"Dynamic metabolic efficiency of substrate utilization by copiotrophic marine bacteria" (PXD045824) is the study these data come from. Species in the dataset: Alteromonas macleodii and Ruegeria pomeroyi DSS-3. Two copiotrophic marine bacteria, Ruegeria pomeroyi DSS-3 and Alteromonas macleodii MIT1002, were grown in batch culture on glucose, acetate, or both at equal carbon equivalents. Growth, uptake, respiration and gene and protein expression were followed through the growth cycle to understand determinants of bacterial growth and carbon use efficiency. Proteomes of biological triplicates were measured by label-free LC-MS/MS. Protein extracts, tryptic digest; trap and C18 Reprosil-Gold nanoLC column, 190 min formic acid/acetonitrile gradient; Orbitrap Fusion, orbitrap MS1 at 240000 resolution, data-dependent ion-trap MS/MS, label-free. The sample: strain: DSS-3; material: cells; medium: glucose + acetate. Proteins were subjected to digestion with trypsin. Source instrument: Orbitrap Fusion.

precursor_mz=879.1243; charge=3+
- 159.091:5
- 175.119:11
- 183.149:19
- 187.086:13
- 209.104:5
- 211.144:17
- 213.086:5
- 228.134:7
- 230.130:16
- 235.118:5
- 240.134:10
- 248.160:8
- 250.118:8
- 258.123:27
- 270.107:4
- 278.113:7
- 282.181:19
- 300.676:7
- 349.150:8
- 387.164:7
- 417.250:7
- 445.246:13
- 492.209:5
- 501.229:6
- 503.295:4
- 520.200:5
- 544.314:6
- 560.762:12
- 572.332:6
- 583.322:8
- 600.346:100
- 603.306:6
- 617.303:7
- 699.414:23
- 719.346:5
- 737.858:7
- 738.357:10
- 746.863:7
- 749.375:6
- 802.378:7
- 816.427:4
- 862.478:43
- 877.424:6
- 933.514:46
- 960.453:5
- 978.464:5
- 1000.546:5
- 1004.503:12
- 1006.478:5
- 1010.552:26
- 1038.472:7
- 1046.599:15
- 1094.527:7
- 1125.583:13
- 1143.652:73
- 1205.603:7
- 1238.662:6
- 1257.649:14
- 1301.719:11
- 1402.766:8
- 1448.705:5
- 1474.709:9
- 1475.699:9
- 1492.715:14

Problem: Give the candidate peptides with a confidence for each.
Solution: AWEKPHQENLTGTPLAYVPAGSLR
How sure: 0.99

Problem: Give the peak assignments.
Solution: {"y1": 175.119, "y5": 503.295, "y6": 600.346, "y6^2+": 300.676, "y7": 699.414, "y8": 862.478, "y9": 933.514, "y10": 1046.599, "y11": 1143.652, "y11^2+": 572.332, "y13": 1301.719, "y14": 1402.766, "b2": 258.123, "b3": 387.164, "b6": 749.375, "b7": 877.424, "b8": 1006.478, "b9^2+": 560.762, "b10^2+": 617.303, "b13": 1492.715, "b13^2+": 746.863, "y6-NH3": 583.322, "b13-H2O": 1474.709, "b13-NH3": 1475.699, "b13-H2O^2+": 737.858, "a2": 230.130, "internal PL-CO": 183.149, "internal PL": 211.144, "internal NL": 228.134, "internal PH": 235.118, "internal PLA": 282.181, "internal PLAY": 445.246, "internal PLAYV": 544.314, "internal PHQENL": 719.346, "immonium W": 159.091, "b13-H2O^2+ 13C": 738.357}

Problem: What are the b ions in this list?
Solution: b2, b3, b6, b7, b8, b9, b10 and b13.

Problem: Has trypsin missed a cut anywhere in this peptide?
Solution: No site was missed.